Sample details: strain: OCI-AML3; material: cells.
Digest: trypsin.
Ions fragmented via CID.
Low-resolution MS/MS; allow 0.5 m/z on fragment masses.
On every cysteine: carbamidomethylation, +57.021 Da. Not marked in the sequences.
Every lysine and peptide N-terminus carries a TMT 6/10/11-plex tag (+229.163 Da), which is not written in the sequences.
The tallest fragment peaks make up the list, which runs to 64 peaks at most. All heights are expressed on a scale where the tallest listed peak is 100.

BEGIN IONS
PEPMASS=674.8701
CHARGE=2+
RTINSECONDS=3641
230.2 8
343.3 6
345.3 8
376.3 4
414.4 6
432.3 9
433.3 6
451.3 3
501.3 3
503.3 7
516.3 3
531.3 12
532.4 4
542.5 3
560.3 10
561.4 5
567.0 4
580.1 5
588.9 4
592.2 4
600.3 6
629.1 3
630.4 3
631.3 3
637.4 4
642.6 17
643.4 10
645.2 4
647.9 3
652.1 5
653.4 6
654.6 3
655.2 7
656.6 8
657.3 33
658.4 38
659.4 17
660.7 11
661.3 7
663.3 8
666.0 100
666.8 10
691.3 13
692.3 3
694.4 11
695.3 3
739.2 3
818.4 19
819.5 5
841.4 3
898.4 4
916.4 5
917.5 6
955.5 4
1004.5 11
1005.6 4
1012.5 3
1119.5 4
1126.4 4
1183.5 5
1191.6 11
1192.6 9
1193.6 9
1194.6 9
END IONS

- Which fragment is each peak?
  y1+ 376.3; y2+ 433.3; y4+ 658.4; y5+ 818.4; y6+ 917.5; y7+ 1004.5; b1+ 345.3; b2+ 432.3; b3+ 531.3; b4+ 691.3; b6+ 916.4; b2-H2O+ 414.4; b6-H2O+ 898.4; b7-H2O+ 955.5; a3+ 503.3; prec-H2O++ 666.0; b3+ M+1 532.4; y4+ M+1 659.4; b4+ M+1 692.3; y5+ M+1 819.5; y7+ M+1 1005.6

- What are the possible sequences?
  DSVCPQGK (confidence 99%)